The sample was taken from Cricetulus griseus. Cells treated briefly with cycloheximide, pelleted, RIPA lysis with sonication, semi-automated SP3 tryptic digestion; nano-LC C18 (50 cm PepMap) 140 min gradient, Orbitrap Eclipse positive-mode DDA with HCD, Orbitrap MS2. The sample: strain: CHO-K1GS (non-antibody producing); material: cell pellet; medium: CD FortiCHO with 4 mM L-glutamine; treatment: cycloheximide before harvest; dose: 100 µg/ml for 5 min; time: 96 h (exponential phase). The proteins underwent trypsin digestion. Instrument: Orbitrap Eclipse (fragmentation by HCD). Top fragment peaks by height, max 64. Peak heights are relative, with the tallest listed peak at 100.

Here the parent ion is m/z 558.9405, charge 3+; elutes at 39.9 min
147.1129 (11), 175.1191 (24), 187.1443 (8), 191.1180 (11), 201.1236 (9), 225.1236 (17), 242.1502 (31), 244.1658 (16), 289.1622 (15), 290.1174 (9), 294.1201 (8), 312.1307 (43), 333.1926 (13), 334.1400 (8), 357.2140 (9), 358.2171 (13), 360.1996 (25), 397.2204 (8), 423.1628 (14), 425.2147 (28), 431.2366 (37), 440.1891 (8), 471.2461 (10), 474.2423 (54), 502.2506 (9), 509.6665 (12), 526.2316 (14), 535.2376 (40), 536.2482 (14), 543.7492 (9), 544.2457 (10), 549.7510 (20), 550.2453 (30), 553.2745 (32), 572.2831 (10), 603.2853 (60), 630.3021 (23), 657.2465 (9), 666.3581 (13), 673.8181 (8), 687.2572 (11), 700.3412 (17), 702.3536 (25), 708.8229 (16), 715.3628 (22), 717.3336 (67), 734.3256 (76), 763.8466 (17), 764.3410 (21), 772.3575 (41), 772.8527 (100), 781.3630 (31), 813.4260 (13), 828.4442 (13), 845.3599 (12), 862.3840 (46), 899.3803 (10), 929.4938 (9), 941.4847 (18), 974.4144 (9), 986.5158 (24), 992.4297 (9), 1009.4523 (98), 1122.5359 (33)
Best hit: IQSSHIFQMENANR [99%]
Bonds covered: 13 of 13; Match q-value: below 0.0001; Observed mass: 1673.800 Da
Fragment ions:
m/z 175.1191: y1
m/z 289.1622: y2
m/z 360.1996: y3
m/z 474.2423: y4
m/z 603.2853: y5
m/z 734.3256: y6
m/z 862.3840: y7
m/z 1009.4523: y8
m/z 1122.5359: y9
m/z 630.3021: y10 2+
m/z 673.8181: y11 2+
m/z 717.3336: y12 2+
m/z 781.3630: y13 2+
m/z 242.1502: b2
m/z 553.2745: b5
m/z 666.3581: b6
m/z 813.4260: b7
m/z 941.4847: b8
m/z 471.2461: b8 2+
m/z 845.3599: y7-NH3
m/z 992.4297: y8-NH3
m/z 708.8229: y12-NH3 2+
m/z 772.3575: y13-H2O 2+
m/z 772.8527: y13-NH3 2+
m/z 225.1236: b2-NH3
m/z 536.2482: b5-NH3
m/z 294.1201: int(SSH-H2O)
m/z 312.1307: int(SSH)
m/z 425.2147: int(SSHI)
m/z 440.1891: int(QSSH)